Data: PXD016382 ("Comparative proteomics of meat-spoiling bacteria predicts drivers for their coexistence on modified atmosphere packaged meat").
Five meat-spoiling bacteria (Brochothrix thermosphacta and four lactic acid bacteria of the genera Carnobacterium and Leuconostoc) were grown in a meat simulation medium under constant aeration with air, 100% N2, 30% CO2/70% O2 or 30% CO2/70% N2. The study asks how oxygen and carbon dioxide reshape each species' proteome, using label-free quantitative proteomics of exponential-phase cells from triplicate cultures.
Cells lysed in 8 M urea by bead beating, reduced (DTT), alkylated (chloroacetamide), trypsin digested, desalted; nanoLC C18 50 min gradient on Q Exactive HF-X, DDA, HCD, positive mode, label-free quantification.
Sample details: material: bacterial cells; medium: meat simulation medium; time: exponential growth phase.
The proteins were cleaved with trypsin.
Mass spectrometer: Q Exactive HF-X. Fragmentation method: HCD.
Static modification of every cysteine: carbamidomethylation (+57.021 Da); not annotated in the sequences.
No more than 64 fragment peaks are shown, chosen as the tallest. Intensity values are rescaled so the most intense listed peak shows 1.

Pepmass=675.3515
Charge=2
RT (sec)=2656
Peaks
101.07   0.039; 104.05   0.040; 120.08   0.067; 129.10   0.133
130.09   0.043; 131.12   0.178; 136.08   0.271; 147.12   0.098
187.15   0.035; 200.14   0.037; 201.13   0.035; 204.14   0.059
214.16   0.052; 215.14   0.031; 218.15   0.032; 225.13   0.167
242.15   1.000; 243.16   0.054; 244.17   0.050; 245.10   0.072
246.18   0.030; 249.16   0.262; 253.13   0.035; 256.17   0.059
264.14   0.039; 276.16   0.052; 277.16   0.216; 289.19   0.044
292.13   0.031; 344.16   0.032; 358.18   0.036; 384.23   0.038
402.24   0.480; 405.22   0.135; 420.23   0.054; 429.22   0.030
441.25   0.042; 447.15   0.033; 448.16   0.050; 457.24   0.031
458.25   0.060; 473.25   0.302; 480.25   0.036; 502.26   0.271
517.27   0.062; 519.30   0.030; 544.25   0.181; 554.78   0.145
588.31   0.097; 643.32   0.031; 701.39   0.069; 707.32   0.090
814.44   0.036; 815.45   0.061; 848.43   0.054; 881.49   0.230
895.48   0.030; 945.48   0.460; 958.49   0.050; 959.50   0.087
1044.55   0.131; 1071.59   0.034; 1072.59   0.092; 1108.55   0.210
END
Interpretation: IQYPM[Oxidation]IADPTGK (confident, 99%)
PTMs: oxidation on M5 | Precursor mass error: +13.9 ppm | Share of listed intensity explained: 67% | Bond coverage: 9 of 11 | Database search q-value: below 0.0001 | Organism: Carnobacterium divergens | Measured neutral mass: 1348.688 Da | Order not fixed by the main ion series: I1-Q2, P9-T10
Peak assignments: 101.07: Q immonium; 104.05: M immonium; 129.10: y1-H2O; 130.09: y1-NH3; 136.08: Y immonium; 147.12: y1; 204.14: y2; 214.16: a2; 225.13: b2-NH3; 242.15: b2; 245.10: internal-PM[Oxidation]; 264.14: internal-QY-CO; 292.13: internal-QY; 358.18: internal-PM[Oxidation]I; 384.23: y4-H2O; 402.24: y4; 405.22: b3; 429.22: internal-PM[Oxidation]IA; 441.25: y9-CH4SO^2+; 473.25: y9^2+; 517.27: y5; 544.25: internal-PM[Oxidation]IAD; 554.78: y10^2+; 588.31: y6; 701.39: y7; 848.43: y8; 881.49: y9-CH4SO; 945.48: y9; 1044.55: y10-CH4SO; 1108.55: y10
Probably mixed in: YLLSQQIPEEK (2+, m/z 674.37): 276.16: y2; 277.16: b2; 502.26: y4; 958.49: y8; 1071.59: y9; 1072.59: b9